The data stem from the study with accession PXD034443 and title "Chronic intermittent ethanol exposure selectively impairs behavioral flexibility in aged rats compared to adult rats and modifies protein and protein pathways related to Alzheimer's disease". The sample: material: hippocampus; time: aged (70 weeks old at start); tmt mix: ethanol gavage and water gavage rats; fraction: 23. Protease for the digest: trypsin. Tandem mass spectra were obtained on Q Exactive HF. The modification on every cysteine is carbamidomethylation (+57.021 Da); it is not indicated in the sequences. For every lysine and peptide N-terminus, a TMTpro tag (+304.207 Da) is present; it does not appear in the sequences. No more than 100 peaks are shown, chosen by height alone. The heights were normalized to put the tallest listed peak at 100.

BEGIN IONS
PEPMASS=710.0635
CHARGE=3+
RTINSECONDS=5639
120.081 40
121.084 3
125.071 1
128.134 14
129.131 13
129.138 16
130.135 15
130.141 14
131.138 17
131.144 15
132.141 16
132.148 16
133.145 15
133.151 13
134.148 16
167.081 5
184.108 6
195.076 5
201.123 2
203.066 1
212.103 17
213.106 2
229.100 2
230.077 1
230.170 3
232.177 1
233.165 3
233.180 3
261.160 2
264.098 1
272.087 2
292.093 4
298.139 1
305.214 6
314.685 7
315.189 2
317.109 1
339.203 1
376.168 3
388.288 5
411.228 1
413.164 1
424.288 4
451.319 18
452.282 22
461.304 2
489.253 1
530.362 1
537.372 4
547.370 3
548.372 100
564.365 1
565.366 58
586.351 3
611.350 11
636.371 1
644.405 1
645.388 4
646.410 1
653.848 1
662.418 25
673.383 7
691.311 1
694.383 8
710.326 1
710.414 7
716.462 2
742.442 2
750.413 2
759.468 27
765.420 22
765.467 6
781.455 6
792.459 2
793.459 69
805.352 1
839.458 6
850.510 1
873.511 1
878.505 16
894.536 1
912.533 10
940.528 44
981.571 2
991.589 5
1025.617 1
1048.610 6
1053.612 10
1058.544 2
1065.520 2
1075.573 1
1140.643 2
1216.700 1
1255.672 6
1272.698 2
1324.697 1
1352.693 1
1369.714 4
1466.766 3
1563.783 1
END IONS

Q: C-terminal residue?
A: Lysine, i.e. K.

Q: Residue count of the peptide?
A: 13 residues long.

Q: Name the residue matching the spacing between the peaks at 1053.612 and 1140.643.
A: Taking the difference yields 87.031, in agreement with serine (S), residue mass 87.032.

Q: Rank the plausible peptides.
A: FLPMFLSDNPNPK
Certainty: almost certain

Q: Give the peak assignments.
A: {"451.319": "y1 +K", "548.372": "y2 +P", "759.468": "y4 +PN", "873.511": "y5 +N", "1075.573": "y7 +SD", "452.282": "b1 +F", "565.366": "b2 +L", "662.418": "b3 +P", "793.459": "b4 +M", "940.528": "b5 +F", "1053.612": "b6 +L", "1140.643": "b7 +S", "1255.672": "b8 +D", "1369.714": "b9 +N", "1466.766": "b10 +P", "530.362": "y2-H2O", "645.388": "y3-NH3", "742.442": "y4-NH3", "1058.544": "y7-NH3", "644.405": "b3-H2O", "1352.693": "b9-NH3", "1563.783": "b11-NH3", "424.288": "a1", "537.372": "a2", "765.467": "a4", "912.533": "a5", "1025.617": "a6", "184.108": "int. NP-CO", "201.123": "int. LS", "203.066": "int. SD", "212.103": "int. NP", "229.100": "int. PM", "230.077": "int. DN", "233.165": "int. FL-CO", "261.160": "int. FL", "317.109": "int. SDN", "376.168": "int. PMF", "489.253": "int. LPMF", "691.311": "int. PMFLSD", "120.081": "Imm-F", "305.214": "intact tag", "128.134": "tag reporter", "129.131": "tag reporter", "129.138": "tag reporter", "130.135": "tag reporter", "130.141": "tag reporter", "131.138": "tag reporter", "131.144": "tag reporter", "132.141": "tag reporter", "132.148": "tag reporter", "133.145": "tag reporter", "133.151": "tag reporter", "134.148": "tag reporter", "121.084": "Imm-F M+1", "213.106": "int. NP M+1"}

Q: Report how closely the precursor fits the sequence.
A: Calculated m/z 710.0634 implies an error of +0.1 ppm.

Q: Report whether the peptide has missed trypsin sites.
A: There are none.

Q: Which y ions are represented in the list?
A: y1, y2, y4, y5 and y7.